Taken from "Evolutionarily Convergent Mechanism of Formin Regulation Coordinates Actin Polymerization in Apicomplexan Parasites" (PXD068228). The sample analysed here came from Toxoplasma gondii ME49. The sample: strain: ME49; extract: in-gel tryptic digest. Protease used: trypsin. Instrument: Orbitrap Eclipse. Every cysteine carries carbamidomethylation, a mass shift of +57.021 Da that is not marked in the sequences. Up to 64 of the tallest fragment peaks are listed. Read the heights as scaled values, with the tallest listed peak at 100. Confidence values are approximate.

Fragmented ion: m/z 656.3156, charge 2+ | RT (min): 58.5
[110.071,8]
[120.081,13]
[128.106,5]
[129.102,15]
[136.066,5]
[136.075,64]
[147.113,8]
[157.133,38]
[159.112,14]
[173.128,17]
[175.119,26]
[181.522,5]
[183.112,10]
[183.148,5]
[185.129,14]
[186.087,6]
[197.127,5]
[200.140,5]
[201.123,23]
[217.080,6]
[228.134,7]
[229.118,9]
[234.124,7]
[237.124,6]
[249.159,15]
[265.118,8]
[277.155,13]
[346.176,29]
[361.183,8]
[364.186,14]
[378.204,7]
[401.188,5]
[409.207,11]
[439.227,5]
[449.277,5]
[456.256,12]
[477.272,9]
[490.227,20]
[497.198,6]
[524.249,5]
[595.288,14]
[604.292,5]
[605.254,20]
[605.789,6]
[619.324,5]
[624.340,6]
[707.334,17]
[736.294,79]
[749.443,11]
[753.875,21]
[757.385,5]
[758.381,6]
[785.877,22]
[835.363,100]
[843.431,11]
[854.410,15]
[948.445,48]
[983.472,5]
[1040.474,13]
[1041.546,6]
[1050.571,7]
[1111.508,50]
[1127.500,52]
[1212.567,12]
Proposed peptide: VTYLVMDEADR
ID confidence: very high, 99%
Monoisotopic mass: 1310.6177 Da
Precursor error: -0.8 ppm
Share of listed intensity explained: 57%
Bond coverage: 9 of 10
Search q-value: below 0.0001
Protein: RNA helicase (DDX17, S8EZK1)
Position in protein: 277-287
Precursor neutral mass: 1310.617 Da
Residues whose order the peaks leave open: A9-D10
Ions assigned:
[110.071,8] [?]
[120.081,13] [?]
[128.106,5] [?]
[129.102,15] [?]
[136.066,5] [?]
[136.075,64] [imm. Y]
[147.113,8] [?]
[157.133,38] [?]
[159.112,14] [?]
[173.128,17] [a(2)]
[175.119,26] [y(1)]
[181.522,5] [?]
[183.112,10] [b(2)-H2O]
[183.148,5] [?]
[185.129,14] [?]
[186.087,6] [?]
[197.127,5] [?]
[200.140,5] [?]
[201.123,23] [b(2)]
[217.080,6] [?]
[228.134,7] [?]
[229.118,9] [?]
[234.124,7] [?]
[237.124,6] [internal-TY-CO]
[249.159,15] [internal-YL-CO]
[265.118,8] [internal-TY]
[277.155,13] [internal-YL]
[346.176,29] [b(3)-H2O]
[361.183,8] [y(3)]
[364.186,14] [b(3)]
[378.204,7] [internal-TYL]
[401.188,5] [?]
[409.207,11] [?]
[439.227,5] [?]
[449.277,5] [a(4)]
[456.256,12] [?]
[477.272,9] [b(4)]
[490.227,20] [y(4)]
[497.198,6] [?]
[524.249,5] [?]
[595.288,14] [?]
[604.292,5] [?]
[605.254,20] [y(5)]
[605.789,6] [?]
[619.324,5] [?]
[624.340,6] [?]
[707.334,17] [?]
[736.294,79] [y(6)]
[749.443,11] [?]
[753.875,21] [?]
[757.385,5] [?]
[758.381,6] [?]
[785.877,22] [?]
[835.363,100] [y(7)]
[843.431,11] [?]
[854.410,15] [?]
[948.445,48] [y(8)]
[983.472,5] [?]
[1040.474,13] [?]
[1041.546,6] [?]
[1050.571,7] [?]
[1111.508,50] [y(9)]
[1127.500,52] [?]
[1212.567,12] [y(10)]